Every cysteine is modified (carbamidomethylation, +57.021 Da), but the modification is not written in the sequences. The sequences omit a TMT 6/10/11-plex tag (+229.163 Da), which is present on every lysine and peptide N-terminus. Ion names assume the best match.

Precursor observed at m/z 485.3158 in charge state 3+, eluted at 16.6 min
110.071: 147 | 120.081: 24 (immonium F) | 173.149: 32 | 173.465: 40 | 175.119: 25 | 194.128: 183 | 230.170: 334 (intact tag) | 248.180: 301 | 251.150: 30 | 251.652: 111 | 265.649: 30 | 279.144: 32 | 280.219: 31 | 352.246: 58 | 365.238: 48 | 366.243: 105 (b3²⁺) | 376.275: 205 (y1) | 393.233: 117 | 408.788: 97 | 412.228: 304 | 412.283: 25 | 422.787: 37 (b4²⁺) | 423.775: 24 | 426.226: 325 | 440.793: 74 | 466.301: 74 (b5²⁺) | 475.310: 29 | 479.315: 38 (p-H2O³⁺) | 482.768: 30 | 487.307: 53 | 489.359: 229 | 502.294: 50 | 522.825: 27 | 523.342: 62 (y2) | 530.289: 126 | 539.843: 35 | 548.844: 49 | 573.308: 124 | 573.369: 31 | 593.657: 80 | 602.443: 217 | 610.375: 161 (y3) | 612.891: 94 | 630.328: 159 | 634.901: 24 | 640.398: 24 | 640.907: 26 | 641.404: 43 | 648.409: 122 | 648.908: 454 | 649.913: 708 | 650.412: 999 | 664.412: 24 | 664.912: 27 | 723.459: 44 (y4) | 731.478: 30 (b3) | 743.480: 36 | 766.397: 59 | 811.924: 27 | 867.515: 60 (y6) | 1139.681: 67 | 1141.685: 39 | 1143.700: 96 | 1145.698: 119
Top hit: KGSISFK
Confidence in the match: fairly confident, 90%
Close rivals: n/a
Molecular formula: C59[13C]12H119N12[15N]3O16 | Precursor mass error: -1.2 ppm | Explained intensity: 16% | Backbone bonds with an ion: 5 of 6 | Organism: Chaetomium thermophilum | Neutral mass: 1452.926 Da | Order not shown by the fragments: G2-S3

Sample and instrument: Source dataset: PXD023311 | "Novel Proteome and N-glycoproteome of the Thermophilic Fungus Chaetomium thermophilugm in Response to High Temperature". Sample species: Thermochaetoides thermophila. Recorded for this sample: strain: CGMCC 3.17990; material: mycelium; medium: CCM medium; time: 3 days growth; temperature: 30, 50 and 55 °C mixed in one TMT set; fraction: 16. Digest: trypsin. Spectra were acquired by HCD fragmentation; the instrument was Q Exactive Plus.